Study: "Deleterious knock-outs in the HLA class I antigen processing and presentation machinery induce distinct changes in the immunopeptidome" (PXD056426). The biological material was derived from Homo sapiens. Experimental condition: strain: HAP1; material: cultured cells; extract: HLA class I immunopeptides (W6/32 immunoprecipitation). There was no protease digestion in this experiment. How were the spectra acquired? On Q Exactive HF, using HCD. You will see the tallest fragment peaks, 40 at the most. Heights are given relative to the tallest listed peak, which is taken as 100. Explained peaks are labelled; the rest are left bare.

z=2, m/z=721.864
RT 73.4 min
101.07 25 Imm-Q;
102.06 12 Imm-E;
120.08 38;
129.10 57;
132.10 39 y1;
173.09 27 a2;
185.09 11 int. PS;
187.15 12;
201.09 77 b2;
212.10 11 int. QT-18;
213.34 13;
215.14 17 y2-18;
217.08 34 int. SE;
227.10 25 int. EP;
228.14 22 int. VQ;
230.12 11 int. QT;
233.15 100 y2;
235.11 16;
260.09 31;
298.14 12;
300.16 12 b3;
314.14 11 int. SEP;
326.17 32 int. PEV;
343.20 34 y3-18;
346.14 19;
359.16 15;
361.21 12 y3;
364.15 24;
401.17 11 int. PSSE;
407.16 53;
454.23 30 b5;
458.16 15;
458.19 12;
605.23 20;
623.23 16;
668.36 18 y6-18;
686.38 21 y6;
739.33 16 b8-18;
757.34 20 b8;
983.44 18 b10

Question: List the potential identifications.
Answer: AEVGPSSEPEVQTL - confident, 99%

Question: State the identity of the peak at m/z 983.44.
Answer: The peak at m/z 983.44 comes from b10, that is, the first 10 residues (AEVGPSSEPE), charge 1+.

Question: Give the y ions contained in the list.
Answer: y1, y2, y3 and y6.

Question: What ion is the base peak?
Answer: The annotation at m/z 233.15 is y2, which stands for the last 2 residues (TL), charge 1+.

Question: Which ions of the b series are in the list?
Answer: b2, b3, b5, b8 and b10.